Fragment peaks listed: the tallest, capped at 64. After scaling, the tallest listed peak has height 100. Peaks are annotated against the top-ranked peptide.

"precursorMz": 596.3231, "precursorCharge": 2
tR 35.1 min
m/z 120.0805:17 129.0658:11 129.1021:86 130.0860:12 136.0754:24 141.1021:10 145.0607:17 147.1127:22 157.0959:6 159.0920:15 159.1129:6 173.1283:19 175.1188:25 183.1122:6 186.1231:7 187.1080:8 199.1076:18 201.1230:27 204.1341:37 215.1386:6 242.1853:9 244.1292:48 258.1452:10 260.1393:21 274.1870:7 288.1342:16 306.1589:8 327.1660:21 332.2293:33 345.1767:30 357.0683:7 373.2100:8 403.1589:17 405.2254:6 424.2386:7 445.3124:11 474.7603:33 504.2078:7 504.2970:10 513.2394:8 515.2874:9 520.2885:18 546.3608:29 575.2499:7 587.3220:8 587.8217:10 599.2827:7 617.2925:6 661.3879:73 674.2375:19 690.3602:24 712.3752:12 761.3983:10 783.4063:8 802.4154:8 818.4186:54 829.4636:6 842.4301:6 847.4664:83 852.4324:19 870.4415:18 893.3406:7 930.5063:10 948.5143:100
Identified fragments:
147.11,y1 +K
204.13,y2 +G
332.23,y3 +K
445.31,y4 +L
546.36,y5 +T
661.39,y6 +D
847.47,y7 +W
424.24,y7²⁺
948.51,y8 +T
474.76,y8²⁺
145.06,b2 +SG
244.13,b3 +V
345.18,b4 +T
129.10,y1-H2O
130.09,y1-NH3
186.12,y2-H2O
187.11,y2-NH3
829.46,y7-H2O
930.51,y8-H2O
515.29,y9-H2O²⁺
327.17,b4-H2O
587.32,parent-H2O²⁺
157.10,GV internal
173.13,VT-CO internal
183.11,VT-H2O internal
201.12,VT internal
215.14,TL internal
242.19,LK internal
258.15,GVT internal
260.14,TW-CO internal
288.13,TW internal
403.16,TWD internal
504.21,TWDT internal
159.09,immonium W
587.82,parent-H2O²⁺ M+1
Match: SGVTWDTLKGK, very high
Modified residues: none | Formula: C53H86N14O17 | Share of listed intensity explained: 69% | Bond coverage: 9 of 10 | Observed mass: 1190.632 Da

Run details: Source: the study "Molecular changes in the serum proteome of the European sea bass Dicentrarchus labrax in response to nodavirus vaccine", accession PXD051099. The sample was prepared from Dicentrarchus labrax. Experimental condition: material: blood serum. Proteins were cut into peptides with trypsin. Analysis was carried out on Orbitrap Exploris 480.